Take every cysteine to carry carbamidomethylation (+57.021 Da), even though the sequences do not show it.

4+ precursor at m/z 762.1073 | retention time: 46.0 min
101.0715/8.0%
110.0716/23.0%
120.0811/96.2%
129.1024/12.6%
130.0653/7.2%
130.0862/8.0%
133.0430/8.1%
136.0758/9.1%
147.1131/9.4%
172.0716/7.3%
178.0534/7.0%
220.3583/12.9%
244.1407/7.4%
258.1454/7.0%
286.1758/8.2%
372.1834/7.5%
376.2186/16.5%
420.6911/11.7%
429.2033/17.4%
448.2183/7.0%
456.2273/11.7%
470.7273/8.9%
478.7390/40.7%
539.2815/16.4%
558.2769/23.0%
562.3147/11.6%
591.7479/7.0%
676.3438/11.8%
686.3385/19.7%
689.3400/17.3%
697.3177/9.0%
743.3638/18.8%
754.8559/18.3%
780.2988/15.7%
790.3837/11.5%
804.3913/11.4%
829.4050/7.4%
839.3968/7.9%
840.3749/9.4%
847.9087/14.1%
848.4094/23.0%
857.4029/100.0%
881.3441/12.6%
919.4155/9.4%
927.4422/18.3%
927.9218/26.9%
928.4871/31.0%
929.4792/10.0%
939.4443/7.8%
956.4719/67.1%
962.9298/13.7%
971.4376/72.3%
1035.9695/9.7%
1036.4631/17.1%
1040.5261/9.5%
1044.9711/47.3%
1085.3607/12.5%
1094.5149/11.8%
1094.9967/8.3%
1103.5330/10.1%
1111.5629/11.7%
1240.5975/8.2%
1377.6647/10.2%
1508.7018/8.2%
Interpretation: SRWQQGNVFSCSVMHEALHNHYTQK with an M+1 precursor (prob. 90%)
Chemical formula: C131H194N42O39S2 | Explained intensity: 85% | Observed mass: 3044.400 Da (M+1 peak)
Explained peaks: 101.0715 [imm Q], 110.0716 [imm H], 120.0811 [imm F], 129.1024 [y1-H2O], 130.0862 [y1-NH3], 133.0430 [imm C(cam)], 136.0758 [imm Y], 147.1131 [y1], 172.0716 [int GN], 244.1407 [b2], 258.1454 [y2-NH3], 372.1834 [b6++], 376.2186 [y3], 420.6911 [b7-NH3++], 429.2033 [b7++], 448.2183 [int NVFS], 478.7390 [b8++], 539.2815 [y4], 558.2769 [b4], 676.3438 [y5], 686.3385 [b5], 689.3400 [y11++], 743.3638 [b6], 754.8559 [y12++], 790.3837 [y6], 804.3913 [y13++], 829.4050 [a7], 839.3968 [b7-H2O], 840.3749 [b7-NH3], 847.9087 [y14++], 848.4094 [y14++ iso1], 857.4029 [b7], 919.4155 [y15-NH3++], 927.4422 [y7], 927.9218 [y15++], 939.4443 [b8-NH3], 956.4719 [b8], 962.9298 [y16-NH3++], 971.4376 [y16++], 1035.9695 [y17-H2O++], 1036.4631 [y17-NH3++], 1040.5261 [y8], 1044.9711 [y17++], 1094.5149 [y18++], 1103.5330 [b9], 1111.5629 [y9], 1240.5975 [y10], 1377.6647 [y11], 1508.7018 [y12]

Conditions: Organism(s): Homo sapiens. Digestion of the proteins employed trypsin. Instrument: Q Exactive.